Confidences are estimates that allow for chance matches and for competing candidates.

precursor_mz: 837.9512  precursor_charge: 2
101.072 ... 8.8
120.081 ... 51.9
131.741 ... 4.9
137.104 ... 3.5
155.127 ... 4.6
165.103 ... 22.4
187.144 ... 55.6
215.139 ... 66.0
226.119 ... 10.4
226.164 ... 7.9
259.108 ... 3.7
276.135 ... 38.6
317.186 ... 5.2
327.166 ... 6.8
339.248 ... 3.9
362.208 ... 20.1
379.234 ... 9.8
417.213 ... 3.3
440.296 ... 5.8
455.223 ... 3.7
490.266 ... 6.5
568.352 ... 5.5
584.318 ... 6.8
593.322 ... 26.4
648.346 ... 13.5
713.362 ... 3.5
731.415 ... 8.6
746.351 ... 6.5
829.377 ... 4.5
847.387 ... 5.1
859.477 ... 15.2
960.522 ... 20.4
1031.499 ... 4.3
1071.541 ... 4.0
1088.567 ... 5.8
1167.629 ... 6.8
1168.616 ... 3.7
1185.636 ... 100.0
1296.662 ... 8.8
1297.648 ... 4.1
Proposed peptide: TLFQPQTGAYQTLAK(+8.01)
Conf.: almost certain
Elemental formula: C70[13C]6H119N17[15N]2O23; Explained intensity: 85%; Cleavages seen: 11 of 14; From protein: Protein transport protein Sec24C (SEC24C, P53992); Residues: 671-685; Taxon: Homo sapiens; Neutral mass: 1673.888 Da
Matched peaks: 101.072 Imm-Q | 120.081 Imm-F | 155.127 y1 | 187.144 a2 | 215.139 b2 | 226.119 internal QP | 226.164 y2 | 276.135 internal FQ | 327.166 internal PQT | 339.248 y3 | 362.208 b3 | 440.296 y4 | 455.223 internal QPQT | 490.266 b4 | 568.352 y5 | 584.318 y11-H2O(2+) | 593.322 y11(2+) | 648.346 y12-H2O(2+) | 731.415 y6 | 859.477 y8 | 960.522 y9 | 1167.629 y11-H2O | 1168.616 y11-NH3 | 1185.636 y11 | 1296.662 y12-NH3

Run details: Organism: Homo sapiens. Quantitative proteomic characterization of stomach (gastric) cancer cell lines using a SILAC-labelled reference proteome as an internal standard. Several gastric cancer cell lines (SNU-1, SNU-5, SNU-16, MKN-45, MKN-74) were analysed with replicates and peptide fractionation. Sample details: strain: SNU-1; material: cells; health: stomach cancer; fraction: fraction 7. The protein sample was treated with trypsin for digestion. Instrument: Q Exactive (fragmentation by HCD).